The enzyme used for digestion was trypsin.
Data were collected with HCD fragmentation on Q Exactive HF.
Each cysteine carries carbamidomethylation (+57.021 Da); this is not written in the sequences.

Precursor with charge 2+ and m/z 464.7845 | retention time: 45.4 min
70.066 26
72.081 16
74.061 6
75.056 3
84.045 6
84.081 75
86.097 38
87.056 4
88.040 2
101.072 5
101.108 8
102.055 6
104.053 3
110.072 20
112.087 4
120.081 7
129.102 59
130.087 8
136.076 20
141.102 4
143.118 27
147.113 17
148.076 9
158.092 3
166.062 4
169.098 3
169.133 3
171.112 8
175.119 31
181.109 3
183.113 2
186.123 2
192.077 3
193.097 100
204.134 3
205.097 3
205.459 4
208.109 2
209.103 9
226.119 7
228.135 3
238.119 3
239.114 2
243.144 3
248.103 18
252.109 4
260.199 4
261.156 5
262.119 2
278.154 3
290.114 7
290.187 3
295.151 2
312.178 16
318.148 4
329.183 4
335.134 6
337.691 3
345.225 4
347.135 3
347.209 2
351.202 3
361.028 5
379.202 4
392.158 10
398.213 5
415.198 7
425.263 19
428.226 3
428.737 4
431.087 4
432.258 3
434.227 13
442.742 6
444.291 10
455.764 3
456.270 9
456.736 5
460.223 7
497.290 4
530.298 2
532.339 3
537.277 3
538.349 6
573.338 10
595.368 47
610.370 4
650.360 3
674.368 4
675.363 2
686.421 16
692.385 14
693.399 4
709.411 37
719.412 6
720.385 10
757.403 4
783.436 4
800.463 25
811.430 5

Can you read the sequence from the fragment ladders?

Neutral precursor mass: 927.554 Da, from m/z 464.7845 at charge 2+.

From the C-terminus, the y series, with water plus one proton (19.018) as its origin:
y1 175.119: +156.101 = R
y3 345.225: +170.106 = tentatively A + V, or G + L/I, order unknown
y4 444.291: +99.066 = V
y5 573.338: +129.047 = E
y6 686.421: +113.083 = L/I
y7 800.463: +114.042 = N
Interval from the last y ion to the full peptide (MH+): 128.10 = K

The steps fix KNLEV[170.106 Da]R, where a mass stands for residues that they leave open. L stands for leucine or isoleucine, which have the same mass.

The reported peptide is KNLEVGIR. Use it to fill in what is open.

GI weighs 170.106, for the gap of 170.106.
Calculated mass 927.550 Da; observed 927.554 Da.

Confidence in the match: confident
Explained peaks: 72.08 is V immonium, 84.05 is E-H2O immonium, 84.08 is K-NH3 immonium, 86.10 is L/I immonium, 87.06 is N immonium, 101.11 is a1, 102.06 is E immonium, 112.09 is R-NH3 immonium, 158.09 is y1-NH3, 175.12 is y1, 226.12 is b2-NH3, 243.14 is b2, 312.18 is b6-H2O 2+, 345.23 is y3, 444.29 is y4, 456.27 is precursor-NH3 2+, 573.34 is y5, 686.42 is y6, 783.44 is y7-NH3, 800.46 is y7